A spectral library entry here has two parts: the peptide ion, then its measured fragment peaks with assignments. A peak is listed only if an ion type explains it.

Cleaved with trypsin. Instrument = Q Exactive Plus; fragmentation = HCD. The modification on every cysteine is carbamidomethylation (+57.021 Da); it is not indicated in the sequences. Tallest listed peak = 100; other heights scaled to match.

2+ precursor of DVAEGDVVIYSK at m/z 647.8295
102.055 9 E immonium
129.102 44 y1-H2O+
130.086 9 y1-NH3+
136.075 25 Y immonium
143.118 28 int(VA-CO)
147.112 21 y1+
159.076 8 int(EG-CO)
171.112 13 int(VA)
173.092 14 int(AE-CO)
187.072 7 int(EG)
187.107 100 a2+
201.086 17 int(AE)
215.102 48 b2+
217.117 7 y2-NH3+
234.144 12 y2+
258.107 8 int(AEG)
258.143 6 a3+
272.123 5 int(GDV)
286.139 15 b3+
371.192 8 int(GDVV)
397.208 21 y3+
510.293 17 y4+
609.361 9 y5+
880.472 25 y8+
1009.520 9 y9+
1080.554 17 y10+
Assignment confidence: 99%

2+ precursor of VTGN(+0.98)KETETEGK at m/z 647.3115
102.056 7 E immonium
129.102 69 y1-H2O+
130.086 17 y1-NH3+
147.113 33 y1+
173.128 44 a2+
183.113 6 b2-H2O+
186.123 17 y2-H2O+
187.108 8 y2-NH3+
201.123 36 b2+
204.134 91 y2+
240.134 12 b3-H2O+
274.104 8 int(TGN(+0.98))
315.168 11 y3-H2O+
333.178 11 y3+
373.172 12 b4+
416.215 9 y4-H2O+
434.225 27 y4+
461.232 14 y8++
547.253 37 y10++
563.269 7 y5+
588.772 16 y11-H2O++
597.777 100 y11++
612.303 7 b6-H2O+
630.306 17 b6+
638.304 27 precursor-H2O++
664.316 28 y6+
731.357 8 b7+
775.348 12 y7-H2O+
793.356 31 y7+
860.404 11 b8+
921.451 20 y8+
1090.500 11 b10+
1093.500 47 y10+
1194.536 8 y11+
Assignment confidence: 99%

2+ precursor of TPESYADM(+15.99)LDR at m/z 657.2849
102.055 27 E immonium
136.076 100 Y immonium
171.113 56 a2+
175.119 57 y1+
181.097 9 b2-H2O+
199.108 74 b2+
290.146 9 y2+
300.155 9 a3+
310.139 13 b3-H2O+
314.134 20 int(PES)
328.150 24 b3+
397.169 11 b4-H2O+
415.182 14 b4+
486.266 21 y4-CH4SO+
550.262 24 y4+
574.763 21 y10-CH4SO++
601.292 16 y5-CH4SO+
606.763 31 y10++
625.291 8 precursor-CH4SO++
665.291 22 y5+
672.331 34 y6-CH4SO+
736.329 41 y6+
835.395 28 y7-CH4SO+
899.392 26 y7+
922.427 59 y8-CH4SO+
986.422 57 y8+
1051.468 32 y9-CH4SO+
1115.465 29 y9+
Assignment confidence: 99%